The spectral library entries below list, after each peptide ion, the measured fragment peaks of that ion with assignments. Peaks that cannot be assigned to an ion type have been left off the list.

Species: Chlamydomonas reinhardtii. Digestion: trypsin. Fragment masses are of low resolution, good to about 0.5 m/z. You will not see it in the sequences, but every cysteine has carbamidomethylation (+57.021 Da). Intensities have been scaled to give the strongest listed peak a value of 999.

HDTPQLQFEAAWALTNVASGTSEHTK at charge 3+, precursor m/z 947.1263
354.19	151	b3
584.37	191	b10++ or y5-NH3
712.97	292	b12++
748.56	514	b13++
759.41	369	y7
805.16	147	b14++
820.50	181	b7
846.27	732	y8
847.22	257	y8 isotope
855.71	211	b15++
917.47	999	y9
918.50	400	y9 isotope
1016.43	255	y10
1068.59	179	a9
1096.56	177	b9
1130.77	413	y11
1131.67	185	y11 isotope
1167.65	178	b10
1231.73	308	y12
1232.68	212	y12 isotope
1238.70	410	b11
1239.68	184	b11 isotope
1243.94	887	y23++
1294.40	427	y24++
1296.75	173	b24++
1344.76	245	y13
1351.96	215	y25++
1415.84	162	y14
1424.75	199	b12
1608.74	168	b14
Confidence: secure, 99%

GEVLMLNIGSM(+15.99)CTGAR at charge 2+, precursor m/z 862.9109
530.32	210	b5
643.41	320	b6
711.38	322	y6
720.55	267	y13++
740.45	429	b7-NH3
741.48	169	b7-NH3 isotope
757.48	265	b7
798.39	670	y7
799.55	254	y7 isotope
855.39	795	y8
927.58	210	b9
968.54	656	y9
969.46	246	y9 isotope
1082.55	999	y10
1083.49	411	y10 isotope
1161.71	186	b11
1195.69	639	y11
1196.67	242	y11 isotope
1326.67	280	y12
1422.71	154	b13
Confidence: secure, 99%